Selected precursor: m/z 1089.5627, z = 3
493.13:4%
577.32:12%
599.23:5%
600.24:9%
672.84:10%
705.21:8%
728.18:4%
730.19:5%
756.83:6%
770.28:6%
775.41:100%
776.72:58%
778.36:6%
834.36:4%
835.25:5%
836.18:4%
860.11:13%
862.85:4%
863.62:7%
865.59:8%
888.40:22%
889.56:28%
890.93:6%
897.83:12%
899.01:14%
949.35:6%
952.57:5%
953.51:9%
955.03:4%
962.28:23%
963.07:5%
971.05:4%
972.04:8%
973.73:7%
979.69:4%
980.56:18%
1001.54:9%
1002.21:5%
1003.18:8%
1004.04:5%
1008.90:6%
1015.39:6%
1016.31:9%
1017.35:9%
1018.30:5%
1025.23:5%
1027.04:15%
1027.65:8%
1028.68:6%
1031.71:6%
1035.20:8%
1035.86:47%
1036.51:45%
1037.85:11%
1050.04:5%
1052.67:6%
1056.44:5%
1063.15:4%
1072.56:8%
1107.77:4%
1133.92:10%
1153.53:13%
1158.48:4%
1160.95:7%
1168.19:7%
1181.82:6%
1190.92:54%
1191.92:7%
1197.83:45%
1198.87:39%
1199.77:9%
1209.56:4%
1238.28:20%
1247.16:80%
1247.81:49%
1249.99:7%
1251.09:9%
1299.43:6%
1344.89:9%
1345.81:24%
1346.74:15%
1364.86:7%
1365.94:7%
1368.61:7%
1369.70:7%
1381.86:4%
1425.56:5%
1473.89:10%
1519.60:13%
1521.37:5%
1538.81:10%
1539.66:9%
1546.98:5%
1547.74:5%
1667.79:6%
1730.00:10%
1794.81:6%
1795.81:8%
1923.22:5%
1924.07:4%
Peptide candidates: {"(tmt)-FAEQEW(kyn)ESQGIQGAQFPVLIPADFLGR": "85%"}
Mass error: +1.6 ppm | Matched intensity: 34% | Backbone bonds with an ion: 13 of 26 | Species: Paratrimastix pyriformis | Measured neutral mass: 3265.666 Da
Annotation:
577.32,b3
672.84,y12^2
775.41,y7
834.36,b5
888.40,y8
897.83,b14^2
962.28,b15^2
1001.54,y9
1035.86,b16^2
1133.92,b18^2
1153.53,b7
1197.83,y11
1198.87,y11 M+1
1344.89,y12
1345.81,y24^2
1368.61,b9
1369.70,b9 M+1
1425.56,b10
1538.81,b11
1539.66,b11 M+1
1546.98,b26^2
1794.81,b14

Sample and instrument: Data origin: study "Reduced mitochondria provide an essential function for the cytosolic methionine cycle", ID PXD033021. Sample source (organism): Paratrimastix pyriformis. Conditions of this sample: material: cells; tmt channels: differential centrifugation subcellular fractions (LOPIT). Proteins were cut into peptides with trypsin. Instrument: Orbitrap Fusion, CID. Fragments were measured at unit resolution, so match them within 0.5 m/z.